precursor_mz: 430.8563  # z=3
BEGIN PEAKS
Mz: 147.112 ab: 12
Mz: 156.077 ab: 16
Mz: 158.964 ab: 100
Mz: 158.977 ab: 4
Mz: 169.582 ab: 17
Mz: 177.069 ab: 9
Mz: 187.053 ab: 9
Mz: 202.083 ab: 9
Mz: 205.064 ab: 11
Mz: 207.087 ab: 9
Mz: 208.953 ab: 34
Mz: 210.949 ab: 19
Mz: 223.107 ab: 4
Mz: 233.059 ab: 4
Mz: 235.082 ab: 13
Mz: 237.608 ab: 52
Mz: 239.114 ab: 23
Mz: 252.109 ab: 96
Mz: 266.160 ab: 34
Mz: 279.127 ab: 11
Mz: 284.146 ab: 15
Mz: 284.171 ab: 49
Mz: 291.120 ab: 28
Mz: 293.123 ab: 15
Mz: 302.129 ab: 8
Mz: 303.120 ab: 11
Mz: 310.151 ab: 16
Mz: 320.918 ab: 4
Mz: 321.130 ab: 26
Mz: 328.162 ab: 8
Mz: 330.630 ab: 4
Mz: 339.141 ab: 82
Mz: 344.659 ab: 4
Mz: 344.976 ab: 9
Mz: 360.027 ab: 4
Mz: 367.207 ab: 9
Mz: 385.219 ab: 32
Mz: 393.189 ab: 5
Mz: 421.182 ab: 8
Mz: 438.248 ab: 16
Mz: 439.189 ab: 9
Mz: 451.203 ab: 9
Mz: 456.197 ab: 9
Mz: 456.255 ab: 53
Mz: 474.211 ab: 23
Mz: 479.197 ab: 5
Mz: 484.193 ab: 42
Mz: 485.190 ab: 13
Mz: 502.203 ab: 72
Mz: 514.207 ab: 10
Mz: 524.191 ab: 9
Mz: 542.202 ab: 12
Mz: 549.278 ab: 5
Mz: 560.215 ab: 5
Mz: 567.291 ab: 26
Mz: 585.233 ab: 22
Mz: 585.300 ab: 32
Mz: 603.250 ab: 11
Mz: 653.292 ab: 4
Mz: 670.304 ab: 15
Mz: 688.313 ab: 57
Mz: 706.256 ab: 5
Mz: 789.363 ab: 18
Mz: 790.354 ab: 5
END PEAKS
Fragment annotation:
y1 +K: 147.11
y2 +H: 284.17
y3 +T: 385.22
y4 +A: 456.26
y5 +E: 585.30
y6 +C: 688.31
y6 2+: 344.66
y7 +T: 789.36
b2 +HN: 252.11
b3 +S: 339.14
b4 +Y: 502.20
b5 +T: 603.25
b5 2+: 302.13
b6 +C: 706.26
y2-H2O: 266.16
y3-H2O: 367.21
y4-H2O: 438.25
y5-H2O: 567.29
y5-H2O 2+: 284.15
y6-H2O: 670.30
b2-NH3: 235.08
b3-H2O: 321.13
b4-H2O: 484.19
b5-H2O 2+: 293.12
a4: 474.21
internal TC-CO: 177.07
internal TC-H2O: 187.05
internal NS: 202.08
internal TC: 205.06
internal CE: 233.06
internal TH: 239.11
internal ATH: 310.15
Assignment: HNSYTCEATHK
Certainty: 0.99
Chemical formula: C53H79N17O19S
Mass error: +0.9 ppm
Explained intensity: 64%
Bonds covered: 9 of 10
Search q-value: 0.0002
Observed mass: 1289.547 Da

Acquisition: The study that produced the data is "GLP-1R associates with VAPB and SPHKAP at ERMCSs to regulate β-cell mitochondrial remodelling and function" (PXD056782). The sample was obtained from Rattus norvegicus. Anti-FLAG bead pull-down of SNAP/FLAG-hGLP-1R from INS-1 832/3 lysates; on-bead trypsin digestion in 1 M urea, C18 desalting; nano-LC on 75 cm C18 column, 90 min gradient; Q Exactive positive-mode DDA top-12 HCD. Experimental condition: material: beta cell line (insulinoma cells); extract: anti-FLAG co-immunoprecipitate, on-bead tryptic digest. Digestion of the proteins employed trypsin. Which instrument and fragmentation? Q Exactive and HCD.